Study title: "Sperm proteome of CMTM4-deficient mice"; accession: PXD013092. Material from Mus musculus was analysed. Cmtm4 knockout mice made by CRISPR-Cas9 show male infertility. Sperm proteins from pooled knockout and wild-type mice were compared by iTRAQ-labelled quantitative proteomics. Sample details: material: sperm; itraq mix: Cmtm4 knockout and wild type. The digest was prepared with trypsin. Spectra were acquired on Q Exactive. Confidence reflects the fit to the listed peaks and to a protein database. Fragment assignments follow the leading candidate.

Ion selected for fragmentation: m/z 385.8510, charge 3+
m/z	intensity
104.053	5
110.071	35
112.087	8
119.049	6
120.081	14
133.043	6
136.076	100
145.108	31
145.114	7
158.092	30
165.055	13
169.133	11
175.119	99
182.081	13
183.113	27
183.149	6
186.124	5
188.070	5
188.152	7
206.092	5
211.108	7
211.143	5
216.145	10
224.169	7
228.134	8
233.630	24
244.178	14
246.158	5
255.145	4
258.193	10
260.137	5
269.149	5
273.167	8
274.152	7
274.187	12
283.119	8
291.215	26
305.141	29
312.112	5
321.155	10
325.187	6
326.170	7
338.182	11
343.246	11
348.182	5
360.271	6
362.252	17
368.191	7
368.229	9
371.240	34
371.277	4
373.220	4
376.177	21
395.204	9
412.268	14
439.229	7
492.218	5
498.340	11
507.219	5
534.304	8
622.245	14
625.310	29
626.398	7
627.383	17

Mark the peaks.
| m/z | ion |
|---|---|
| 175.119 | y1 |
| 274.187 | y2 |
| 371.240 | y3 |
| 186.124 | y3^2 |
| 534.304 | y4 |
| 216.145 | b1 |
| 376.177 | b2 |
| 507.219 | b3 |
| 622.245 | b4 |
| 158.092 | y1-17 |
| 188.152 | a1 |
| 348.182 | a2 |
| 104.053 | imm(M) |
| 112.087 | imm(R-17) |
| 133.043 | imm(C(cam)) |
| 136.076 | imm(Y) |
| 145.108 | tag ion |

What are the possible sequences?
1) [+144.1021]-AC[+57.0215]MDYPVR [0.99]

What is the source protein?
Pituitary tumor-transforming gene 1 protein-interacting protein (Pttg1ip, Q8R143), residues 62 to 69.

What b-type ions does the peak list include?
b1, b2, b3 and b4.